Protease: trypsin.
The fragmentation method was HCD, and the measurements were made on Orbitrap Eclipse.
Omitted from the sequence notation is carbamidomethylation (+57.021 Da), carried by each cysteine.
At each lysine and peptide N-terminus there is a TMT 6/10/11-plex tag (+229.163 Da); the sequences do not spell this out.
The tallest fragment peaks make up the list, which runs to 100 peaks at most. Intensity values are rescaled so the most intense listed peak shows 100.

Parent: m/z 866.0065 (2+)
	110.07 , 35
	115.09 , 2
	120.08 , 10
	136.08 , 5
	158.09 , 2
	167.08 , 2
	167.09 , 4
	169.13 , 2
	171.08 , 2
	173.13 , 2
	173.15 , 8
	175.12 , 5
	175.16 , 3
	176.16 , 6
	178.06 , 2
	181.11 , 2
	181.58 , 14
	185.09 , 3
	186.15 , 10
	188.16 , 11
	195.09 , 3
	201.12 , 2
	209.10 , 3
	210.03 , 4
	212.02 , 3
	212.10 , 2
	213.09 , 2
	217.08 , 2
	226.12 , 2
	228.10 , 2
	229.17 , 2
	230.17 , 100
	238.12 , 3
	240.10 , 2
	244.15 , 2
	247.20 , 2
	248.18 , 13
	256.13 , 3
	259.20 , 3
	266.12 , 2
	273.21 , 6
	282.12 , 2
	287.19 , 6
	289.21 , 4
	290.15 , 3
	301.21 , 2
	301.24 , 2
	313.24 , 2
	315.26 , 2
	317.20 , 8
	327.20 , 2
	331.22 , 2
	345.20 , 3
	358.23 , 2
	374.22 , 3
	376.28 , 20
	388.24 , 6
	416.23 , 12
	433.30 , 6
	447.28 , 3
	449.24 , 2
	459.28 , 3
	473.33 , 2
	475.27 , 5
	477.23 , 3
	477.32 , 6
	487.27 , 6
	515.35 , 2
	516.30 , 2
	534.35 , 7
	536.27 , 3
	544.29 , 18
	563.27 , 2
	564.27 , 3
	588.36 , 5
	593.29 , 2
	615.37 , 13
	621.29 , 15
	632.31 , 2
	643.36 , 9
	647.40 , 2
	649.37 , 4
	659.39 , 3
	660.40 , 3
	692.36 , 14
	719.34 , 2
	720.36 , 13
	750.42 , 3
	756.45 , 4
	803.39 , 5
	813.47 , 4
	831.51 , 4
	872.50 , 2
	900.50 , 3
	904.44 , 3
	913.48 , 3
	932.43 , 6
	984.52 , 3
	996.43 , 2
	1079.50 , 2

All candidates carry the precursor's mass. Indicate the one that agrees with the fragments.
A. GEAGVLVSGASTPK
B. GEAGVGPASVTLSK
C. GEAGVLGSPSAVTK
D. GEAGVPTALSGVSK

It's C: GEAGVLGSPSAVTK.

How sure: 99%
Interpreted peaks: {"y1": 376.28, "y2": 477.32, "y6": 831.51, "b1": 287.19, "b2": 416.23, "b3": 487.27, "b4": 544.29, "b5": 643.36, "b6": 756.45, "b7": 813.47, "b8": 900.50, "a1": 259.20, "a2": 388.24, "a3": 459.28, "a4": 516.30, "a5": 615.37, "a8": 872.50, "intact tag": 230.17}